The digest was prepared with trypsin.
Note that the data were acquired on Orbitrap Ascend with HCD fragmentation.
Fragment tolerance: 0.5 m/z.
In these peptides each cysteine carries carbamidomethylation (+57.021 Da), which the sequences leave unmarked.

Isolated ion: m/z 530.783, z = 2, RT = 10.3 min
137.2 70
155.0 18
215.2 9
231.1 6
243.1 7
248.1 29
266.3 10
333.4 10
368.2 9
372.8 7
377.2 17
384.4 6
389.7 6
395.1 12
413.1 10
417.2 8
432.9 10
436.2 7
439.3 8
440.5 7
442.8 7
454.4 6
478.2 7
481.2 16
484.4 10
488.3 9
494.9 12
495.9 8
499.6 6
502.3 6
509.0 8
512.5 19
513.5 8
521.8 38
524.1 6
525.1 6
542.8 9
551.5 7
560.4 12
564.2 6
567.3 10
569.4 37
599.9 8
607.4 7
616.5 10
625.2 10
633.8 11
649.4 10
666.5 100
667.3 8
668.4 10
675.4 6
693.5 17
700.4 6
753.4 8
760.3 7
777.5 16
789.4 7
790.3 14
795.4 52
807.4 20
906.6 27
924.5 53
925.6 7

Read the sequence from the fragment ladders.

Taking the precursor at m/z 530.783 with its charge of 2+, we get a neutral mass of 1059.551 Da.

Beginning at water plus a proton (19.018), read the y ions from the C-terminus:
y(n) 155.0: +136.0 = a gap that this step does not resolve
y(n) 368.2: +213.2 = a gap (could be G + R, or N + V, in either order)
y(n) 569.4: +201.2 = a gap (could be N + S, in either order)
y(n) 666.5: +97.1 = P
y(n) 795.4: +128.9 = E
y(n) 924.5: +129.1 = E
From the final y ion to the whole peptide (MH+): 136.1 = a gap that this step does not resolve

b fragments, read from the N-terminus, starting with one proton (1.007):
b2 266.3: +265.3 = a gap (could be H + K/Q, in either order)
b3 395.1: +128.8 = E
b(n) 693.5: +298.4 = a gap that this step does not resolve
b(n) 807.4: +113.9 = N
b(n) 906.6: +99.2 = V
MH+ minus water minus the last b ion: 135.9 = a gap that this step does not resolve

Result: [gap 136.1]EEP[gap 201.2]NV[gap 136.0], incomplete where a mass is shown.

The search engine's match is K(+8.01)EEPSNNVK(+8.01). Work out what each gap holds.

The gap of 136.1 is K(+8.01), calculated 136.109.
The gap of 201.2 is SN, calculated 201.075.
The gap of 136.0 is K(+8.01), calculated 136.109.
The whole peptide comes to 1059.553 Da, against 1059.551 measured.

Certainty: 99%
Identified fragments:
  137.2 y1-H2O+
  155.0 y1+
  248.1 b2-H2O+
  266.3 b2+
  368.2 y3+
  377.2 b3-H2O+
  395.1 b3+
  521.8 precursor-H2O++
  569.4 y5+
  649.4 y6-NH3+
  666.5 y6+
  667.3 y6+ isotope
  675.4 b6-H2O+
  693.5 b6+
  789.4 b7-H2O+
  790.3 b7-NH3+
  795.4 y7+
  807.4 b7+
  906.6 b8+
  924.5 y8+
  925.6 y8+ isotope